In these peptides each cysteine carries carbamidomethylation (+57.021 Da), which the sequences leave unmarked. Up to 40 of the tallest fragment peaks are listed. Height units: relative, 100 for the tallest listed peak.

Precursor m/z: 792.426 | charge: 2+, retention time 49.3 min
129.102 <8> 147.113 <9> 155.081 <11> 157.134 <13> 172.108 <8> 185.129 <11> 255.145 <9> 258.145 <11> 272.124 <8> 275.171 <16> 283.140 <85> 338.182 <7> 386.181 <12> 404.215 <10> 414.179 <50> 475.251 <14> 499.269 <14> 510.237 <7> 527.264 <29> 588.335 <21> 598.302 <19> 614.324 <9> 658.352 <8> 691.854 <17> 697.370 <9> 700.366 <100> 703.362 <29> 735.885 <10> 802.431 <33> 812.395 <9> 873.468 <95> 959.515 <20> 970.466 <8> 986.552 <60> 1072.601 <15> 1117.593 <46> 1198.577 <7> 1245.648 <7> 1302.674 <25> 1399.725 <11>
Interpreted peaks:
m/z 129.102: y1-H2O
m/z 147.113: y1
m/z 155.081: internal PG
m/z 157.134: a2
m/z 185.129: b2
m/z 258.145: y2-NH3
m/z 275.171: y2
m/z 283.140: internal PGQ
m/z 404.215: y3
m/z 414.179: internal PGQM
m/z 475.251: y4
m/z 527.264: internal PGQMI
m/z 588.335: y5
m/z 598.302: b6
m/z 614.324: y11-H2O(2+)
m/z 691.854: y13-NH3(2+)
m/z 700.366: y13(2+)
m/z 703.362: y6
m/z 735.885: y14(2+)
m/z 802.431: y7
m/z 873.468: y8
m/z 986.552: y9
m/z 1117.593: y10
m/z 1245.648: y11
m/z 1302.674: y12
m/z 1399.725: y13
Ranked matches:
1) LAPGQMIAVDLAEQK 0.99
Modifications: none | Theoretical neutral mass: 1582.8389 Da | Matched intensity: 84% | Species: Synechocystis sp. | Neutral mass: 1582.837 Da | Stretches of unproven order: none

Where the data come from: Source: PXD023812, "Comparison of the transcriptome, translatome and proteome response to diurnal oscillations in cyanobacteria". organism=Synechocystis sp. PCC 6803 substr. GT-I. The digestion used trypsin. Instrument: Q Exactive HF, HCD.